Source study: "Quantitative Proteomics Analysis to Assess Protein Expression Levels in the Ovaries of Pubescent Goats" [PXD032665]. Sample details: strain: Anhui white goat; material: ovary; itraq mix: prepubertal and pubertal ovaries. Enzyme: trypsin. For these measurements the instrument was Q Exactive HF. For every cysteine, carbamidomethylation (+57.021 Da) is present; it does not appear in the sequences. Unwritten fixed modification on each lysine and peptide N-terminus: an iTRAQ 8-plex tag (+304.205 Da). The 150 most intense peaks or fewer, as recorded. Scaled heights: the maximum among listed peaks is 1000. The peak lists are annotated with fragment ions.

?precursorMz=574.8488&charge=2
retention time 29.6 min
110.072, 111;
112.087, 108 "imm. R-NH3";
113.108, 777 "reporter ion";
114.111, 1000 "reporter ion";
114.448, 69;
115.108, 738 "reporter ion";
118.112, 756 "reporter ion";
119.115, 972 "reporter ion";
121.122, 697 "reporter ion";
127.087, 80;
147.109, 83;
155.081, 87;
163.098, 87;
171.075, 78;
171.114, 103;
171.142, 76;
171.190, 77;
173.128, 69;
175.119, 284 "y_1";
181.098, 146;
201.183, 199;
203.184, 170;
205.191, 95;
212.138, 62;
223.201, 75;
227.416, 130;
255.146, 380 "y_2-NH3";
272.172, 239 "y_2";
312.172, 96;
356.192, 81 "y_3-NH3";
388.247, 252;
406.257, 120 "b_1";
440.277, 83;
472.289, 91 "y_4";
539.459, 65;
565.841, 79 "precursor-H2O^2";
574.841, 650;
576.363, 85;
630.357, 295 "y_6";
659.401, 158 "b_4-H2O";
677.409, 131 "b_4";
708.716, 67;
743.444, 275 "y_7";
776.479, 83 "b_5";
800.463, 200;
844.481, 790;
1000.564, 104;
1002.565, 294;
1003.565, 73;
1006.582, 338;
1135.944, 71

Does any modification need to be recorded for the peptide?
None.

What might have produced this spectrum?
{"TLGTVTPR": "99%"}